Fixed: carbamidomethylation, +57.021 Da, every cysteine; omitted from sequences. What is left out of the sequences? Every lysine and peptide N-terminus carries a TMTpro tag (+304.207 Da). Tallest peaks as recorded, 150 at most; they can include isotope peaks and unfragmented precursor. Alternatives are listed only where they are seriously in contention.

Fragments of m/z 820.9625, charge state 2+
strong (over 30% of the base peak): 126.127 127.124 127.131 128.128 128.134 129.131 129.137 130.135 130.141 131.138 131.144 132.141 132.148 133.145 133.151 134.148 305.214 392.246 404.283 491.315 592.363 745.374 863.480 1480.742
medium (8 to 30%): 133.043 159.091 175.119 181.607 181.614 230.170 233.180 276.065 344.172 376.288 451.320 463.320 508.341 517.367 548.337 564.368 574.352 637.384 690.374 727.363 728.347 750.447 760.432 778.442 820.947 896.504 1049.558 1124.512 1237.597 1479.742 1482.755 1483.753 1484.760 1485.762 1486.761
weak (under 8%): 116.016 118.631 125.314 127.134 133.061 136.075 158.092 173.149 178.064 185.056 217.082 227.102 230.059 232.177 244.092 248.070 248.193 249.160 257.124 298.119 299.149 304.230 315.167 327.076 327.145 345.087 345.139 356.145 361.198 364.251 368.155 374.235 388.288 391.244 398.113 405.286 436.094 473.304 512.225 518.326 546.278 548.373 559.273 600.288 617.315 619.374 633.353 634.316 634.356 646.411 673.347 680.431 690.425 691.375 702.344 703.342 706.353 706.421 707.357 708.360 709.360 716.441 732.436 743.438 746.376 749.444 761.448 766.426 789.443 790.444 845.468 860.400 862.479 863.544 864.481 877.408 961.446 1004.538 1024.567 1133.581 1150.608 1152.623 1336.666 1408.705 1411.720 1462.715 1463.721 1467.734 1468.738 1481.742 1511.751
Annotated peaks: y1 +K (451.320); y2 +G (508.341); y3 +E (637.384); y4 +E (766.426); y5 +P (863.480); y6 +W (1049.558); y7 +T (1150.608); b1 +S (392.246); b2 +V (491.315); b3 +T (592.363); b4 +W (778.442); b6 +PE (1004.538); b7 +E (1133.581); y3-H2O (619.374); y5-H2O (845.468); b2-H2O (473.304); b3-H2O (574.352); b4-H2O (760.432); a1 (364.251); a2 (463.320); a3 (564.368); a4 (750.447); int PEE (356.145); immonium W (159.091); cleaved tag (305.214); reporter (126.127); reporter (127.124); reporter (127.131); reporter (127.134); reporter (128.128); reporter (128.134); reporter (129.131); reporter (129.137); reporter (130.135); reporter (130.141); reporter (131.138); reporter (131.144); reporter (132.141); reporter (132.148); reporter (133.145); reporter (133.151); reporter (134.148); y5 M+1 (864.481)
Matches:
1. SVTWPEEGK, secure
Molecular formula: C62[13C]14H119N13[15N]4O22
Precursor error: +2.3 ppm
Intensity explained: 66%
Backbone bonds with an ion: 8 of 8
Protein match: Serine/threonine-protein phosphatase 1 regulatory subunit 10 (PPP1R10, Q96QC0)
Species: Homo sapiens
Precursor neutral mass: 1639.910 Da
Stretches of unproven order: none

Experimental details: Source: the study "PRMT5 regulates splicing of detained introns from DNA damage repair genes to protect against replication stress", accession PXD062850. The sample under study is from Homo sapiens. The sample: material: Merkel cell carcinoma cells. Proteins were proteolysed with trypsin. The instrument in this experiment was Orbitrap Eclipse; ions were fragmented by HCD.